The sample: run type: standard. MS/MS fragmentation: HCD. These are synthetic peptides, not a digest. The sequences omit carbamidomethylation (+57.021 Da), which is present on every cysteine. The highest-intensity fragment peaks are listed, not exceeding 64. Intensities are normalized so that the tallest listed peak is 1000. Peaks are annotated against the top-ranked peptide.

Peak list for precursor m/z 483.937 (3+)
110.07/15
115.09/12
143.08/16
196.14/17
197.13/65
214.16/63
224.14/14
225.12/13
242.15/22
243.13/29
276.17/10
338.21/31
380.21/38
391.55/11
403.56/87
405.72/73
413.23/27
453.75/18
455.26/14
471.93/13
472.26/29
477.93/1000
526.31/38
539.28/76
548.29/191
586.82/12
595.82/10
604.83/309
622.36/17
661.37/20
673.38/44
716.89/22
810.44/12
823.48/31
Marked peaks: 276.17 = y2+; 413.23 = y3+; 526.31 = y4+; 673.38 = y5+; 810.44 = y6+; 405.72 = y6++; 455.26 = y7++; 548.29 = y9++; 604.83 = y10++; 403.56 = y10+++; 661.37 = y11++; 242.15 = b2+; 539.28 = y9-H2O++; 595.82 = y10-H2O++; 224.14 = b2-H2O+; 225.12 = b2-NH3+; 338.21 = b3-NH3+; 622.36 = b6-H2O+; 380.21 = b7-H2O++; 453.75 = b8-H2O++; 214.16 = a2+; 477.93 = precursor-H2O+++; 243.13 = internal LE; 110.07 = H immonium
Possible identities:
#1 QILEGVHFLHTR (confidence 0.99)
Matched intensity: 90%